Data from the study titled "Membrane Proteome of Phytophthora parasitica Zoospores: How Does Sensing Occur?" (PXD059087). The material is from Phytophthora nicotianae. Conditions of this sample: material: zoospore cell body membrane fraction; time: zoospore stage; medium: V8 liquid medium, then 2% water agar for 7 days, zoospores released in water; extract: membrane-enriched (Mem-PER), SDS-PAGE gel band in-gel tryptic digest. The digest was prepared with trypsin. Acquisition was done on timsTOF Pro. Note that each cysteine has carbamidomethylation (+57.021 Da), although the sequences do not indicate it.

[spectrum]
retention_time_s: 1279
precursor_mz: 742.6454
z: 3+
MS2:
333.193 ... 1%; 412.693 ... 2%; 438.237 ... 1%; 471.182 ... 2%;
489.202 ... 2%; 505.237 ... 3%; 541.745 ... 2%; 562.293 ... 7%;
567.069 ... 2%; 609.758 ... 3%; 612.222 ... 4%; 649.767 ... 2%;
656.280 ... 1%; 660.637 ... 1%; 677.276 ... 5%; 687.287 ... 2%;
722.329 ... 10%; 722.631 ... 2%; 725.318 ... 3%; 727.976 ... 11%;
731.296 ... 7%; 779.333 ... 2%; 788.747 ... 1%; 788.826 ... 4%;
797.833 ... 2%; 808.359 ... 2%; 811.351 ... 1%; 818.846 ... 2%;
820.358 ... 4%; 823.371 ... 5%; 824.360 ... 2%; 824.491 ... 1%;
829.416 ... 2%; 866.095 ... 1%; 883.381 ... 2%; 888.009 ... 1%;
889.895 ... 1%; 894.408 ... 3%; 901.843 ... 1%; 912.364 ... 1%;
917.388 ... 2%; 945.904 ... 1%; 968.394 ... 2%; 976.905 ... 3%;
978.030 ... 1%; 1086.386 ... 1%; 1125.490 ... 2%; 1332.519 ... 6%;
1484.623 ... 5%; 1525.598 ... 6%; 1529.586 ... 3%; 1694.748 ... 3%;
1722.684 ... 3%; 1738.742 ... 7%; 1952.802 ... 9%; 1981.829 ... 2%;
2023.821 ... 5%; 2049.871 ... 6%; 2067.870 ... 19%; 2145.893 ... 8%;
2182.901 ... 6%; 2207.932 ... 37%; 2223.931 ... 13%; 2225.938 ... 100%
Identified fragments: y3 +GTR 333.193, y6 +GTA 562.293, y7 +C 722.329, y8 +T 823.371, y9 +A 894.408, y14 1525.598, y19 1952.802, y19^2 976.905, y20 +D 2067.870, b6 489.202, b9 +VIQ 829.416, b13 1332.519, y19-NH3^2 968.394, y20-H2O 2049.871, b6-H2O 471.182, p 2225.938
Putative IDs: {"SADGSAVIQSYNDATCGTAGTR and an aluminium ion in place of three protons (+23.958 Da), position not fixed by the fragments": "40%"}
Neutral mass: 2224.914 Da